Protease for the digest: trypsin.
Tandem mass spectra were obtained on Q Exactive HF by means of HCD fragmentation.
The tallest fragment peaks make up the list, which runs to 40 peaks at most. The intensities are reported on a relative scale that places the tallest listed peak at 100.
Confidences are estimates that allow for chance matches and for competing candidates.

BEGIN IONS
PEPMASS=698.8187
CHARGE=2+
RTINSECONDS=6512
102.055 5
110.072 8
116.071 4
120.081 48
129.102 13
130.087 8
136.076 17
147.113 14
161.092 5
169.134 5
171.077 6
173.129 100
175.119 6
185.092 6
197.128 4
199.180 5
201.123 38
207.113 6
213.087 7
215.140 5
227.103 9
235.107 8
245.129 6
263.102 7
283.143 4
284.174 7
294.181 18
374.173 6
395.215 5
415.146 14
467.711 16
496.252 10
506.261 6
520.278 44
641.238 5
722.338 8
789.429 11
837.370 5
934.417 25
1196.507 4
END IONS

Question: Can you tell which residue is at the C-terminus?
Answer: Lysine (K).

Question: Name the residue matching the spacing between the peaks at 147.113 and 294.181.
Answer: For a gap of 147.068, the match is phenylalanine (F), with residue mass 147.068.

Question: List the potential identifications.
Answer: SIFDPDSDPEFK - very strong, 99%

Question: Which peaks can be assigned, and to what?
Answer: immonium E = 102.055, immonium F = 120.081, y(1)-H2O = 129.102, y(1)-NH3 = 130.087, y(1) = 147.113, a(2) = 173.129, int(DP-CO) = 185.092, b(2) = 201.123, int(DP) = 213.087, int(PE) = 227.103, int(FD-CO) = 235.107, int(FD) = 263.102, y(2) = 294.181, int(PEF) = 374.173, int(DPDS) = 415.146, y(8)^2 = 467.711, y(4) = 520.278, int(PDSDPE) = 641.238, y(6) = 722.338, y(7) = 837.370, y(8) = 934.417, y(10) = 1196.507

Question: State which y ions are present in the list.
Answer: y1, y2, y4, y6, y7, y8 and y10.